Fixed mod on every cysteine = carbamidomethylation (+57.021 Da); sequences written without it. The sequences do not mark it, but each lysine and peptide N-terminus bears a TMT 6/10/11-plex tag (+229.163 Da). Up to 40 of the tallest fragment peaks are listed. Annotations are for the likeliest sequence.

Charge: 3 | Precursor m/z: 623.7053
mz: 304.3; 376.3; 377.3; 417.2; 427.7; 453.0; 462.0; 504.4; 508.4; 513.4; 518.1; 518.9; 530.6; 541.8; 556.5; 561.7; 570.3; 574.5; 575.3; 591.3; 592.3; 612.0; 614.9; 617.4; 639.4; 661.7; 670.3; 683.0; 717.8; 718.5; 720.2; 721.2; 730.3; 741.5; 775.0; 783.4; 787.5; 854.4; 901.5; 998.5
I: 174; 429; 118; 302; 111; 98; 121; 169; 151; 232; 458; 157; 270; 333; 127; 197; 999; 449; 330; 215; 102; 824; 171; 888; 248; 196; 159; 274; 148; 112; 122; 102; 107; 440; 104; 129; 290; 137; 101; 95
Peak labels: y2 = 304.3; y3 = 417.2; y5 = 617.4; y7 = 787.5; y8 = 901.5; y9++ = 508.4; b3 = 513.4; b5 = 741.5; b8++ = 541.8; b9++ = 570.3; b13++ = 783.4; b11-H2O++ = 661.7
Best candidate: LAVLDLNNGLSIIER 99%
Modifications: only the fixed ones; Elemental formula: C80[13C]4H146N21[15N]O25; Theoretical neutral mass: 1868.0934 Da; Precursor mass error: +0.4 ppm; Matched intensity: 42%; Backbone bonds with an ion: 9 of 14; Precursor neutral mass: 1868.094 Da

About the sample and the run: Source species: Paratrimastix pyriformis. Experimental condition: material: cells; tmt channels: differential centrifugation subcellular fractions (LOPIT). The proteins had been digested by trypsin. Fragmentation: CID; instrument: Orbitrap Fusion. MS2 resolution: low (0.5 m/z tolerance).